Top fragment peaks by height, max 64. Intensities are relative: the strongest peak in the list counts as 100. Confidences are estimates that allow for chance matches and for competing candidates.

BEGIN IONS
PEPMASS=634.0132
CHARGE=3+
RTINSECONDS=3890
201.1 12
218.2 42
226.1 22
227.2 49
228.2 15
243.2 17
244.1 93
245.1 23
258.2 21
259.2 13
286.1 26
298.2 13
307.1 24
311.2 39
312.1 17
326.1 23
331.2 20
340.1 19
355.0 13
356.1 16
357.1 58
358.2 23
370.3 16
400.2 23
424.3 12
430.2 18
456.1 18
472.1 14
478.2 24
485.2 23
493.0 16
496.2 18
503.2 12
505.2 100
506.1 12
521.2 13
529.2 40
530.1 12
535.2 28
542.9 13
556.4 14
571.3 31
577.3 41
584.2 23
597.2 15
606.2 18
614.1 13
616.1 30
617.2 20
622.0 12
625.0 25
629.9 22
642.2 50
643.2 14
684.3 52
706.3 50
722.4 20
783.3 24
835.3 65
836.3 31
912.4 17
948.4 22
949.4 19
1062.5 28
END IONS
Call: VWNELPVNLEEVFIAK, leaning, 70% or VWNEIPVNLEEVFIAK, doubtful, 30%
I/L variants: identical fragment masses.
Observed mass: 1899.018 Da
Peak annotations for the leading candidate: 218.2 -> y2, 258.2 -> a2, 286.1 -> b2, 331.2 -> y3, 400.2 -> b3, 478.2 -> y4, 529.2 -> b4, 530.1 -> b4 13C, 577.3 -> y5, 629.9 -> y11++, 642.2 -> b5, 643.2 -> b5 13C, 706.3 -> y6, 835.3 -> y7, 836.3 -> y7 13C, 948.4 -> y8, 1062.5 -> y9

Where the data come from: The sample was prepared from Bacillus subtilis subsp. subtilis NCIB 3610 = ATCC 6051 = DSM 10. Experimental condition: strain: NCIB 3610; material: pellicle biofilm cells; time: 32 h. Enzymatic digestion was performed using trypsin. Method used for fragmentation: HCD. The fragment scans are low resolution (about ±0.5 m/z).